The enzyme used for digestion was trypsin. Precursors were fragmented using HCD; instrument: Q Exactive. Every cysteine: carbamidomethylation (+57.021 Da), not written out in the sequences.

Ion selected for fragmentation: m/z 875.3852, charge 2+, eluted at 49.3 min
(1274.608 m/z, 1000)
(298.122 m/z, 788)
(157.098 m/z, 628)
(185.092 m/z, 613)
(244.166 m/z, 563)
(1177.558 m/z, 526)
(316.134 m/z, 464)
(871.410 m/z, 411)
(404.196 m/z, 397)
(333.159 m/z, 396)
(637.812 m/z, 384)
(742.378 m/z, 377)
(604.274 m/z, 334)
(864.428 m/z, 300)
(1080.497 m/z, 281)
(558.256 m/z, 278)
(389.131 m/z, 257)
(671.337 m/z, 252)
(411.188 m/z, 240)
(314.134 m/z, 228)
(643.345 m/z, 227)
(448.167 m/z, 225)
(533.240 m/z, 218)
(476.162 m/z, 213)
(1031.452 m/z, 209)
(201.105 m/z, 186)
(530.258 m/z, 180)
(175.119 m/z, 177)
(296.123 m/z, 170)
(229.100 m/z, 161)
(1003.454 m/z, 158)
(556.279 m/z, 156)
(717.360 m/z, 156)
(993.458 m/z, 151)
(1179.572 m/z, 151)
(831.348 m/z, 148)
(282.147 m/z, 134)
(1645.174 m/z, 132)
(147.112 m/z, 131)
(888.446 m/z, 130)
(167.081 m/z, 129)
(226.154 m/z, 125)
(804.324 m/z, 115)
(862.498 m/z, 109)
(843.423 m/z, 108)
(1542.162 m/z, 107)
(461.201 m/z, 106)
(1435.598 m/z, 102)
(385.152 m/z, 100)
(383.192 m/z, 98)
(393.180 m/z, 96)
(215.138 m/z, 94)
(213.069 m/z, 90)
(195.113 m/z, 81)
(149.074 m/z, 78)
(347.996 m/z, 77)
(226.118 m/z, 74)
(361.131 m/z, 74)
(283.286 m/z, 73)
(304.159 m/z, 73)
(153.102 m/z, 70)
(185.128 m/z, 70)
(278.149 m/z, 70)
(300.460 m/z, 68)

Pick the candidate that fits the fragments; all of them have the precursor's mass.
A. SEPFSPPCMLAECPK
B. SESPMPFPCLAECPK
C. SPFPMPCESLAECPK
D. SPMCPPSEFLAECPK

D = SPMCPPSEFLAECPK. Counting the matched b and y ions gives 8 for A, 6 for B, 7 for C and 15 for D.

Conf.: secure
Explained peaks:
147.112: y1
157.098: a2
167.081: b2-H2O
185.092: b2
185.128: internal LA
195.113: internal PP
201.105: internal PM-CO
226.154: y2-H2O
229.100: internal PM
244.166: y2
282.147: internal PPS
296.123: internal PSE-H2O
298.122: b3-H2O
314.134: internal PSE
316.134: b3
389.131: internal PMC
404.196: y3
411.188: internal PPSE
448.167: a4
461.201: internal PSEF
476.162: b4
533.240: y4
558.256: internal PPSEF
604.274: y5
637.812: y11 2+
671.337: internal PPSEFL
717.360: y6
864.428: y7
993.458: y8
1080.497: y9
1177.558: y10
1274.608: y11